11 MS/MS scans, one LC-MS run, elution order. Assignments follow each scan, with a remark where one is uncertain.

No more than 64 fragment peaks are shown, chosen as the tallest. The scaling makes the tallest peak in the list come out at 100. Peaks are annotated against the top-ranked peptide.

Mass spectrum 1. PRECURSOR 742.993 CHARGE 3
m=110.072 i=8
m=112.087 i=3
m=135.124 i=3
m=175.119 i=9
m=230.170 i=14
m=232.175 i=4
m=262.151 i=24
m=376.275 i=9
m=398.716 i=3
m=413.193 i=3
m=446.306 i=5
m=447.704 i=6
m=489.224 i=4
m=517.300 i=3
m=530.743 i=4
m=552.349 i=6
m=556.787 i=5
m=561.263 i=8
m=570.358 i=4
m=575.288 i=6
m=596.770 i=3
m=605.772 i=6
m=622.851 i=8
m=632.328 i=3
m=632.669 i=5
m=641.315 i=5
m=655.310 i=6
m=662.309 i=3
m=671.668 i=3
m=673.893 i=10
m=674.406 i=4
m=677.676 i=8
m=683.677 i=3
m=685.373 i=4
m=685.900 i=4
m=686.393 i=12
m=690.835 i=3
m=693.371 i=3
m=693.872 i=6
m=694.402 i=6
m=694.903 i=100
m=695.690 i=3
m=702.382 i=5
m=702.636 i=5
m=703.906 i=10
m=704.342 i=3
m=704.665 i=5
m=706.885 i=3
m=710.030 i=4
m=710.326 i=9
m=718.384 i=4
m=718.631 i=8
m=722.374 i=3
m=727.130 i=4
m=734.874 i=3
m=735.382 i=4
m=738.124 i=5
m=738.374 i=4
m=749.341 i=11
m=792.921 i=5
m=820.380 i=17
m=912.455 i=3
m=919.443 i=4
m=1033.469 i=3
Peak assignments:
y1 +R: 175.119
y2 +S: 262.151
y5 +PSD: 561.263
y6 +T: 662.309
y7 +S: 749.341
y8 +A: 820.380
y9 +V: 919.443
b5++: 413.193
b6-H3PO4++: 447.704
b9-H3PO4++: 605.772
b10-H3PO4++: 655.310
precursor-H3PO4+++: 710.326
imm(R-NH3): 112.087
whole tag: 230.170
Peptide candidates: {"[TMT6plex]-RQSS[Phospho]GS[Phospho]TTNVASTPSDSR": "45%", "[TMT6plex]-RQS[Phospho]SGS[Phospho]TTNVASTPSDSR": "35%", "[TMT6plex]-RQS[Phospho]S[Phospho]GSTTNVASTPSDSR": "5%"}
The doubt is over which residue is modified.

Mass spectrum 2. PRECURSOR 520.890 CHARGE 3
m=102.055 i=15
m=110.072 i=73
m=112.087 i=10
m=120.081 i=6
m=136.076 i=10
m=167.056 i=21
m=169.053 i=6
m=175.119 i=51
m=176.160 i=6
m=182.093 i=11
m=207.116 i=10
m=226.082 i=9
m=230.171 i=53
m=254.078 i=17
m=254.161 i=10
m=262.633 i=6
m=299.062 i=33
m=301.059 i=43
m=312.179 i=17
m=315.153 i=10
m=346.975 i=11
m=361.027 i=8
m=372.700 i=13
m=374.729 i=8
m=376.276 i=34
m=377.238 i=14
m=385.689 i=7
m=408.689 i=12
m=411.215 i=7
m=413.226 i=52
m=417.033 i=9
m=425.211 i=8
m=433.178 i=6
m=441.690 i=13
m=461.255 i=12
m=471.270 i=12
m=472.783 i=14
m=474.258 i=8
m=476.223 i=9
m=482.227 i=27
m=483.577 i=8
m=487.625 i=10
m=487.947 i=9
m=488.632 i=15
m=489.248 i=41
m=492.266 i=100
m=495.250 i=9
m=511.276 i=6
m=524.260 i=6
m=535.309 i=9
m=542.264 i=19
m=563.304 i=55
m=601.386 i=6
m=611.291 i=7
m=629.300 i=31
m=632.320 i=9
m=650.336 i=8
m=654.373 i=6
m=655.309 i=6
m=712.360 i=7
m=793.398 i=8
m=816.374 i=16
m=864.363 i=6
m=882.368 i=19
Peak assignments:
y1 +R: 175.119
y2 +H: 312.179
y3 +T: 413.226
y3++: 207.116
y4 +E: 542.264
y5 +S: 629.300
y5++: 315.153
b1 +[TMT6plex]-F: 377.238
b2 +D: 492.266
b3 +A: 563.304
b4 +S: 650.336
y4-H2O: 524.260
y4-H2O++: 262.633
y5-H2O: 611.291
b2-H2O: 474.258
b4-H2O: 632.320
a3: 535.309
imm(E): 102.055
imm(H): 110.072
imm(R-NH3): 112.087
imm(F): 120.081
whole tag: 230.171
Peptide candidates: {"[TMT6plex]-FDASS[Phospho]DSETHR": "85%", "[TMT6plex]-FDAS[Phospho]SDSETHR": "10%"}
The doubt is over which residue is modified.
Modifications: a TMT 6/10/11-plex tag on the N-terminus and phosphorylation on S5; Explained intensity: 51%

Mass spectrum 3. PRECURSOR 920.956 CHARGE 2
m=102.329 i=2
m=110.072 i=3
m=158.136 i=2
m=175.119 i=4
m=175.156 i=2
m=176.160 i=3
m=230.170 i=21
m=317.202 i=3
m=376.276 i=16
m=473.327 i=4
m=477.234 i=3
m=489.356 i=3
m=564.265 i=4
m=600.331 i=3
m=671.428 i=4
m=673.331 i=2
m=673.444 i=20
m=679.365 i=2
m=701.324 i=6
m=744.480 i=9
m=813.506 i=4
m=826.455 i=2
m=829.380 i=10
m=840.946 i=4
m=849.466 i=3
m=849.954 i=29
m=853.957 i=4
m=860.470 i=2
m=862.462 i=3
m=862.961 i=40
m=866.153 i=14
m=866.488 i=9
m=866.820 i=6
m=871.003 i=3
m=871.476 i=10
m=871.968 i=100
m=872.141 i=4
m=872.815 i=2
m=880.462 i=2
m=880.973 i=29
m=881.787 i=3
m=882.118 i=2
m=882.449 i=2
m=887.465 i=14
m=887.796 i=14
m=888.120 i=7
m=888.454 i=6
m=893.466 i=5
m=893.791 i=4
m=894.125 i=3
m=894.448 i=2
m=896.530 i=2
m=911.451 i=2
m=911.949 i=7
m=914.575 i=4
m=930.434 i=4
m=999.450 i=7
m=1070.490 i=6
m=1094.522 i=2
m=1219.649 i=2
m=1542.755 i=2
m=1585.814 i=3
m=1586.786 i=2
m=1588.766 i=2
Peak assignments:
y1 +K[TMT6plex]: 376.276
y2 +L: 489.356
y4 +PS: 673.444
y5 +A: 744.480
b1 +[TMT6plex]-S: 317.202
b2 +C[Carbamidomethyl]: 477.234
b3 +S: 564.265
b4 +H: 701.324
b5 +Q: 829.380
b6 +T: 930.434
y6-H3PO4: 813.506
y6-H2O: 893.466
y6-NH3: 894.448
b7-H3PO4: 999.450
b8-H3PO4: 1070.490
a4: 673.331
precursor-H3PO4++: 871.968
precursor-H2O++: 911.949
imm(H): 110.072
whole tag: 230.170
Peptide candidates: {"[TMT6plex]-SC[Carbamidomethyl]SHQTS[Phospho]APSLK[TMT6plex]": "99%"}
Modifications: a TMT 6/10/11-plex tag on the N-terminus, carbamidomethylation on C2, phosphorylation on S7 and a TMT 6/10/11-plex tag on K12; Explained intensity: 47%

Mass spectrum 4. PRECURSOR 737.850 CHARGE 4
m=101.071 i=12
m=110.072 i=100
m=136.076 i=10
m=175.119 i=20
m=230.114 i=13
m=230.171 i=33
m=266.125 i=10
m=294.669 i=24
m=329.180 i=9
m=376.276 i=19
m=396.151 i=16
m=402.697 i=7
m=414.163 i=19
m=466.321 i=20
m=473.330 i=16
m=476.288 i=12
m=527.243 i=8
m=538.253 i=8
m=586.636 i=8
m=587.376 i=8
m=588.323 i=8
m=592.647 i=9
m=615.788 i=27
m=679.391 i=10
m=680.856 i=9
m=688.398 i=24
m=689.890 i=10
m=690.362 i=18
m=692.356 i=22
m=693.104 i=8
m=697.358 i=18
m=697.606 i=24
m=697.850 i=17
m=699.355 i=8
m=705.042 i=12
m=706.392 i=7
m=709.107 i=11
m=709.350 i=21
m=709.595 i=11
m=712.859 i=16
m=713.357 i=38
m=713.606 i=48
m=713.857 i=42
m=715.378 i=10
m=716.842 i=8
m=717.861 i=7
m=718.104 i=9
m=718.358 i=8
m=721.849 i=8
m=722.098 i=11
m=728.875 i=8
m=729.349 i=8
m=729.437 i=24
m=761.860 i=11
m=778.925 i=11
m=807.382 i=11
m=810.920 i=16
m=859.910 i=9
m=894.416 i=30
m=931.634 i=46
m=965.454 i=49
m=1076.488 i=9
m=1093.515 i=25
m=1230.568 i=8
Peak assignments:
y1 +R: 175.119
y4 +TLS: 476.288
y6 +SE: 692.356
y7 +D: 807.382
y8 +S: 894.416
y9 +A: 965.454
y10 +Q: 1093.515
y11 +H: 1230.568
y11++: 615.788
y13++ +PV: 713.857
b3 +[TMT6plex]-RSD: 588.323
b3++: 294.669
b10++: 761.860
b12++ +PV: 859.910
y10-NH3: 1076.488
y10-H2O++: 538.253
b4-H3PO4++: 329.180
b5-H3PO4++: 402.697
b10-H3PO4++: 712.859
b12-H3PO4++: 810.920
precursor-H3PO4++++: 713.357
precursor-CH4SO++++: 721.849
int. HQ: 266.125
imm(Q): 101.071
imm(H): 110.072
whole tag: 230.171
precursor-H3PO4++++ 13C: 713.606
precursor-CH4SO++++ 13C: 722.098
Peptide candidates: {"[TMT6plex]-RSDS[Phospho]M[Oxidation]IHLQEPVHQASDSETLSR": "95%"}
Modifications: a TMT 6/10/11-plex tag on the N-terminus, phosphorylation on S4 and oxidation on M5; Explained intensity: 56%

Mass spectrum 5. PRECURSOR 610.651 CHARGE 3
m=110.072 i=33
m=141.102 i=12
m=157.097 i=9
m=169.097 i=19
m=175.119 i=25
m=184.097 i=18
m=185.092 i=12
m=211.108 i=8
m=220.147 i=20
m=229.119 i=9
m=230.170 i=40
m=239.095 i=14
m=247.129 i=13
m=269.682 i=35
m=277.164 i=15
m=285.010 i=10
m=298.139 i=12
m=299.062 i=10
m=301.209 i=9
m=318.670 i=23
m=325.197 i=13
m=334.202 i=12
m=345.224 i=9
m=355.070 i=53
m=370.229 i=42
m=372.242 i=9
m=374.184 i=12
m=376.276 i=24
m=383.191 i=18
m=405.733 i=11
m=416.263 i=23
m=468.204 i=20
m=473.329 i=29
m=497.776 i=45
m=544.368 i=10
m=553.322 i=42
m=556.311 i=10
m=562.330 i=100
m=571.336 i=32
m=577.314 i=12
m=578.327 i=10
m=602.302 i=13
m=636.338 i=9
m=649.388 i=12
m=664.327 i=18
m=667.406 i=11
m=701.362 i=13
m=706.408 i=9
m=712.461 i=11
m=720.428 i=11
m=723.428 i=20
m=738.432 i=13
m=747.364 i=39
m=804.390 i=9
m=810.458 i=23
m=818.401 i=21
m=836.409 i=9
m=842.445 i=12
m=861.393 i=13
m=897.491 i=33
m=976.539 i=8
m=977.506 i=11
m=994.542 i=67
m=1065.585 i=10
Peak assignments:
y1 +R: 175.119
y3 +AV: 345.224
y4 +A: 416.263
y5 +H: 553.322
y5++: 277.164
y7 +GL: 723.428
y8 +S: 810.458
y8++: 405.733
y9 +S: 897.491
y10 +P: 994.542
y10++: 497.776
y11 +A: 1065.585
b1 +[TMT6plex]-A: 301.209
b2 +S[Phospho]: 468.204
b4 +PV: 664.327
b6 +TA: 836.409
y6-NH3++: 325.197
y10-H2O: 976.539
b2-H3PO4: 370.229
b5-H2O: 747.364
b6-H3PO4: 738.432
b6-H2O: 818.401
int. AP-CO: 141.102
int. PS-CO: 157.097
int. AP: 169.097
int. PS: 185.092
imm(H): 110.072
whole tag: 230.170
Peptide candidates: {"[TMT6plex]-AS[Phospho]PVTAPSSGLHAAVR": "90%"}
Modifications: a TMT 6/10/11-plex tag on the N-terminus and phosphorylation on S2; Explained intensity: 50%

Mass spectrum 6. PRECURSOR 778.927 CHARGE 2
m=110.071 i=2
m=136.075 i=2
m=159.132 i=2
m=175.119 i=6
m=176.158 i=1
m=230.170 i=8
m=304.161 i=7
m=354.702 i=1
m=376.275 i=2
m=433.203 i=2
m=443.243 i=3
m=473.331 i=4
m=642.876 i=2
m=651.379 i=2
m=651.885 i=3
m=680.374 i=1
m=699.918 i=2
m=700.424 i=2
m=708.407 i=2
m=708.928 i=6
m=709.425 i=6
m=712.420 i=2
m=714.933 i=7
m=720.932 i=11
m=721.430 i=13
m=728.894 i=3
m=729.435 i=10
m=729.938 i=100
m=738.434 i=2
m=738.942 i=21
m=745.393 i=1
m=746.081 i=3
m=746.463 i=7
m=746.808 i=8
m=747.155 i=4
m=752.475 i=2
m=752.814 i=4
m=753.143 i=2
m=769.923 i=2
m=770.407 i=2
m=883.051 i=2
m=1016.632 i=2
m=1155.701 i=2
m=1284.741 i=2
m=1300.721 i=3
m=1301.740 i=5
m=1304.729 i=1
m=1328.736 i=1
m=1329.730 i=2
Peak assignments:
y1 +R: 175.119
y2 +E: 304.161
y3 +E: 433.203
y6 +LK[TMT6plex]I: 1016.632
b3-H3PO4: 443.243
b7-H3PO4: 1155.701
b8-H3PO4: 1284.741
b8-H3PO4++: 642.876
precursor-H3PO4++: 729.938
precursor-H2O++: 769.923
precursor-NH3++: 770.407
int. K[TMT6plex]IEE: 729.435
whole tag: 230.170
Peptide candidates: {"[TMT6plex]-GSS[Phospho]LK[TMT6plex]IEER": "55%", "[TMT6plex]-GS[Phospho]SLK[TMT6plex]IEER": "45%"}
The doubt is over which residue is modified.

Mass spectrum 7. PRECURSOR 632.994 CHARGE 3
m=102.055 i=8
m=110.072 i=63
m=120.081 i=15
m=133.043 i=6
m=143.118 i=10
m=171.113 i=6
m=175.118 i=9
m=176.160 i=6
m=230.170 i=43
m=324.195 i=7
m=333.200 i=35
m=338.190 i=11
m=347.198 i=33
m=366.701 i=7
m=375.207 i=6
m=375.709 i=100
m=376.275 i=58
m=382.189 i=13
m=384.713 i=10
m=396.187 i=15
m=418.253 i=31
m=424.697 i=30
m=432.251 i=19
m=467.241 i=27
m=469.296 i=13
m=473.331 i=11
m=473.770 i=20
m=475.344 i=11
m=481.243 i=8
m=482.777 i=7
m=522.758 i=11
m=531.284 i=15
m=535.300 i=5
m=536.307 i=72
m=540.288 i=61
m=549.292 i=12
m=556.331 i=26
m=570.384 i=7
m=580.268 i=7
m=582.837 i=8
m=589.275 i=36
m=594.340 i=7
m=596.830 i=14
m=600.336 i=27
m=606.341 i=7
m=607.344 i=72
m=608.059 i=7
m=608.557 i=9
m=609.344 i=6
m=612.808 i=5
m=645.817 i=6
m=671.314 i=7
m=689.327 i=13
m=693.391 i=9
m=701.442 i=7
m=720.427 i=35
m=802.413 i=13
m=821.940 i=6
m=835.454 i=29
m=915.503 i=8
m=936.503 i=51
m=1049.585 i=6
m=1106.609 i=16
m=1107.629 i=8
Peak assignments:
y1 +K[TMT6plex]: 376.275
y2 +C[Carbamidomethyl]: 536.307
y3 +A: 607.344
y4 +L: 720.427
y5 +D: 835.454
y6 +T: 936.503
y7 +I: 1049.585
y8 +G: 1106.609
b5++: 396.187
b6++ +G: 424.697
b7++ +I: 481.243
b9++ +TD: 589.275
b10++ +L: 645.817
b3-H3PO4: 469.296
b4-H3PO4: 556.331
b5-H3PO4: 693.391
b5-H3PO4++: 347.198
b6-H3PO4++: 375.709
b7-H3PO4++: 432.251
b8-H3PO4++: 482.777
b8-H2O++: 522.758
b9-H3PO4++: 540.288
b9-H2O++: 580.268
b10-H3PO4++: 596.830
precursor-H3PO4+++: 600.336
int. GI-CO: 143.118
int. GI: 171.113
imm(H): 110.072
imm(C(cam)): 133.043
whole tag: 230.170
Peptide candidates: {"[TMT6plex]-VGT[Phospho]SHGITDLAC[Carbamidomethyl]K[TMT6plex]": "80%", "[TMT6plex]-VGTS[Phospho]HGITDLAC[Carbamidomethyl]K[TMT6plex]": "20%"}
The doubt is over which residue is modified.

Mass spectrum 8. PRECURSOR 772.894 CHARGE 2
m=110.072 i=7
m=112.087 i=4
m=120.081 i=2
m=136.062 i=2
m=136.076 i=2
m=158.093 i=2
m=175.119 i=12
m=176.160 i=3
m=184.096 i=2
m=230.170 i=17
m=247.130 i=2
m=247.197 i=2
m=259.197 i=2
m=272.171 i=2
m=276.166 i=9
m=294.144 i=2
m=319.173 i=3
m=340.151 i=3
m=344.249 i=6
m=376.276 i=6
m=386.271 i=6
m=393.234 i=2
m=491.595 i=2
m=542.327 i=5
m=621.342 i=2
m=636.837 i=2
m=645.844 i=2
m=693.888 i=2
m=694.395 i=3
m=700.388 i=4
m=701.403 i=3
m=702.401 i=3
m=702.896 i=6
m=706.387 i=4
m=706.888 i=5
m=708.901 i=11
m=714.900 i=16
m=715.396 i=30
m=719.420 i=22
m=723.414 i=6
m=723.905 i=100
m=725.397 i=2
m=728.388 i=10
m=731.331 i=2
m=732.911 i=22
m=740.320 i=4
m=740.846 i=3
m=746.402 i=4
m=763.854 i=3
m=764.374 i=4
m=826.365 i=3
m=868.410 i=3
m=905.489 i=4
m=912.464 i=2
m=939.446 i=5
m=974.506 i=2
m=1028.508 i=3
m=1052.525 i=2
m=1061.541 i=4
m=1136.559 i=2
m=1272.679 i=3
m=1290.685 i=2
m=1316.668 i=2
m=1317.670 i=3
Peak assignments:
y1 +R: 175.119
y6: 719.420
y8 +AD: 905.489
b1 +[TMT6plex]-R: 386.271
b5: 826.365
y1-NH3: 158.093
y9-H3PO4: 974.506
y10-H3PO4: 1061.541
b3-H3PO4: 542.327
b5-H3PO4: 728.388
precursor-H3PO4++: 723.905
precursor-NH3++: 764.374
imm(R-NH3): 112.087
imm(F): 120.081
whole tag: 230.170
Peptide candidates: {"[TMT6plex]-RSS[Phospho]ADFGLLNR": "90%", "[TMT6plex]-RS[Phospho]SADFGLLNR": "10%"}
The doubt is over which residue is modified.
Modifications: a TMT 6/10/11-plex tag on the N-terminus and phosphorylation on S3; Explained intensity: 47%

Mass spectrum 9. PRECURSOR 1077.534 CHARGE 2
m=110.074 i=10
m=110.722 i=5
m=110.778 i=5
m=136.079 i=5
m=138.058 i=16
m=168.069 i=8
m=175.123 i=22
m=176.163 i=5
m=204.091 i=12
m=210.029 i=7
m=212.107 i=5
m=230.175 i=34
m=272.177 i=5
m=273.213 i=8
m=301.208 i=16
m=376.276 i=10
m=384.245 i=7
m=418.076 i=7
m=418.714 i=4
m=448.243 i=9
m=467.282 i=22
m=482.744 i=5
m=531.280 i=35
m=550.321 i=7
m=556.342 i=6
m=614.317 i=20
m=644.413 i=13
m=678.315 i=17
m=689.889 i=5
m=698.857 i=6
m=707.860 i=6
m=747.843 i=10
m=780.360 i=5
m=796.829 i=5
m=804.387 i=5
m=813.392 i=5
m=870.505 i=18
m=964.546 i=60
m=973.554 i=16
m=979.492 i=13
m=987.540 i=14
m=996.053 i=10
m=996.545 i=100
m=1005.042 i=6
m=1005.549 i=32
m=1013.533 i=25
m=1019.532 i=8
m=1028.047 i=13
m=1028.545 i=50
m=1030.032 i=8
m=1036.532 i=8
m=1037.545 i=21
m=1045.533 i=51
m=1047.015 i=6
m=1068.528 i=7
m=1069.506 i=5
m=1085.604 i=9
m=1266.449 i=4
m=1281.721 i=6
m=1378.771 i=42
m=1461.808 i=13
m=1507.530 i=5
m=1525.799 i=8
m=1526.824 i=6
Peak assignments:
y6: 644.413
y8 +PE: 870.505
y10 +SQ: 1085.604
y12 +PV: 1281.721
y13 +P: 1378.771
y13++: 689.889
y14 +M[Oxidation]: 1525.799
b1 +[TMT6plex]-A: 301.208
b2 +M[Oxidation]: 448.243
y14-CH4SO: 1461.808
b2-CH4SO: 384.245
b3-H3PO4: 531.280
b4-H3PO4: 678.315
a1: 273.213
precursor-H3PO4++: 1028.545
precursor-CH4SO++: 1045.533
precursor-H2O++: 1068.528
Peptide candidates: {"[TMT6plex]-AM[Oxidation]T[Phospho]M[Oxidation]PPVSQPEGSIVLR": "99%"}
Modifications: a TMT 6/10/11-plex tag on the N-terminus, oxidation on M2, phosphorylation on T3 and oxidation on M4; Explained intensity: 34%

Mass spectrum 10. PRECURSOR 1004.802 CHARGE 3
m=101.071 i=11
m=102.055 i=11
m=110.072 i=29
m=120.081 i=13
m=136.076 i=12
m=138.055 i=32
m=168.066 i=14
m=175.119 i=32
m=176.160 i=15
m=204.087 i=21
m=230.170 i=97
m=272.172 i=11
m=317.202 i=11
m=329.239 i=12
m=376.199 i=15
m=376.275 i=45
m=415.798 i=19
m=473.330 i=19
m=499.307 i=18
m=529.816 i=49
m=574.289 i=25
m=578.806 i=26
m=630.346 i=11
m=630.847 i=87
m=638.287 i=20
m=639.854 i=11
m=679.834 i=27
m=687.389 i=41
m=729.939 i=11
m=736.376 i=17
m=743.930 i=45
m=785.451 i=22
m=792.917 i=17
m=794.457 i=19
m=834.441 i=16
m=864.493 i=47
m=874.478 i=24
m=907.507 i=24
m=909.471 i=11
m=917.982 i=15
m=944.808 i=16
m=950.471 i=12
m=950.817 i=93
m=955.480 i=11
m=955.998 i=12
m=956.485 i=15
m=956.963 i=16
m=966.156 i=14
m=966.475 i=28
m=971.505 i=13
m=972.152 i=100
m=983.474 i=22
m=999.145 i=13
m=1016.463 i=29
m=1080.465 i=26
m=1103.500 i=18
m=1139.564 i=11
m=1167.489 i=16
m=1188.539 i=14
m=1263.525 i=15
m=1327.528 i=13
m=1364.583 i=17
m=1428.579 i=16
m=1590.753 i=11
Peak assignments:
y1 +R: 175.119
y6: 638.287
y10: 1080.465
y11 +S: 1167.489
y12 +C[Carbamidomethyl]: 1327.528
y13 +T: 1428.579
b1 +[TMT6plex]-S: 317.202
b6++: 578.806
b8++ +SD: 679.834
b9++ +L: 736.376
b10++ +L: 792.917
y10-CH4SO: 1016.463
y11-CH4SO: 1103.500
y12-CH4SO: 1263.525
y13-CH4SO: 1364.583
y15-CH4SO: 1590.753
b3-H3PO4: 499.307
b6-NH3: 1139.564
b6-H3PO4++: 529.816
b8-H3PO4++: 630.847
b9-H3PO4++: 687.389
b10-H3PO4++: 743.930
b11-H3PO4++: 794.457
b11-H2O++: 834.441
b12-H3PO4++: 874.478
b13-H3PO4++: 917.982
precursor-H3PO4+++: 972.152
precursor-CH4SO+++: 983.474
imm(E): 102.055
whole tag: 230.170
Peptide candidates: {"[TMT6plex]-SLS[Phospho]K[TMT6plex]SDSDLLTC[Carbamidomethyl]SPTEDATM[Oxidation]GSR": "80%", "[TMT6plex]-SLSK[TMT6plex]S[Phospho]DSDLLTC[Carbamidomethyl]SPTEDATM[Oxidation]GSR": "15%"}
The doubt is over which residue is modified.

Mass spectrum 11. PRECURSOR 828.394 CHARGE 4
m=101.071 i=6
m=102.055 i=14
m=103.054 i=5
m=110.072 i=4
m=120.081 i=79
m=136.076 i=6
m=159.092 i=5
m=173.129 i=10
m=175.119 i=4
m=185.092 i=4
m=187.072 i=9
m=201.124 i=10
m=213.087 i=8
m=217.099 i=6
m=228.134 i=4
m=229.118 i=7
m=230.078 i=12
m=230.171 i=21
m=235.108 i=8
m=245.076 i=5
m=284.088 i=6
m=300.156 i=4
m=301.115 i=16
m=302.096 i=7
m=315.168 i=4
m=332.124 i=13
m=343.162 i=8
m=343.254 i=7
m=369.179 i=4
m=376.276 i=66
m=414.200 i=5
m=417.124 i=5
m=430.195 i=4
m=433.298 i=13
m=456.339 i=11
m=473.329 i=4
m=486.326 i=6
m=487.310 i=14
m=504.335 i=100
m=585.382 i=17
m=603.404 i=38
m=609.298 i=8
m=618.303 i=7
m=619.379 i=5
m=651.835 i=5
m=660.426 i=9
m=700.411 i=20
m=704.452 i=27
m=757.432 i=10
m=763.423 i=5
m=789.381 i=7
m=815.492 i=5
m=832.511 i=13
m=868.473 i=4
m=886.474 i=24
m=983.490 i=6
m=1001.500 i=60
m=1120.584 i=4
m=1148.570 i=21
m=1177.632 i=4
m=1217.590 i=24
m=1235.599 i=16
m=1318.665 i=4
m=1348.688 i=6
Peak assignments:
y1 +K[TMT6plex]: 376.276
y2 +Q: 504.335
y3 +V: 603.404
y4 +T: 704.452
y5 +Q: 832.511
b1 +[TMT6plex]-L: 343.254
b2 +L: 456.339
b3 +E: 585.382
b4 +D: 700.411
b5 +G: 757.432
b6 +E: 886.474
b7 +D: 1001.500
b8 +F: 1148.570
b9 +S: 1235.599
b10 +L: 1348.688
y2-H2O: 486.326
y2-NH3: 487.310
y5-NH3: 815.492
b7-H2O: 983.490
b9-H2O: 1217.590
int. SL-CO: 173.129
int. GE: 187.072
int. SL: 201.124
int. FS-H2O: 217.099
int. LN: 228.134
int. LD: 229.118
int. ND: 230.078
int. FS: 235.108
int. ED: 245.076
int. DAL: 300.156
int. NDA: 301.115
int. SLN: 315.168
int. LND: 343.162
int. LNDA: 414.200
int. DGED: 417.124
int. SLND: 430.195
imm(Q): 101.071
imm(E): 102.055
imm(F): 120.081
whole tag: 230.171
Peptide candidates: {"[TMT6plex]-LLEDGEDFSLNDALDS[Phospho]SNSM[Oxidation]QTVQK[TMT6plex]": "35%", "[TMT6plex]-LLEDGEDFSLNDALDSS[Phospho]NSM[Oxidation]QTVQK[TMT6plex]": "35%", "[TMT6plex]-LLEDGEDFSLNDALDSSNS[Phospho]M[Oxidation]QTVQK[TMT6plex]": "30%"}
The doubt is over which residue is modified.

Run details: Species of origin: Mus musculus. Liver lysed in 8 M urea, reduced, alkylated and trypsin-digested. Peptides TMT-labelled and pooled, fractionated by high-pH reverse-phase HPLC into 12 fractions, IMAC phosphopeptide enrichment, then LC-MS/MS on a Q Exactive Plus. Sample details: material: liver; extract: phosphopeptides (IMAC enrichment). The peptides result from digestion with trypsin. MS instrument: Q Exactive Plus | fragmentation: HCD.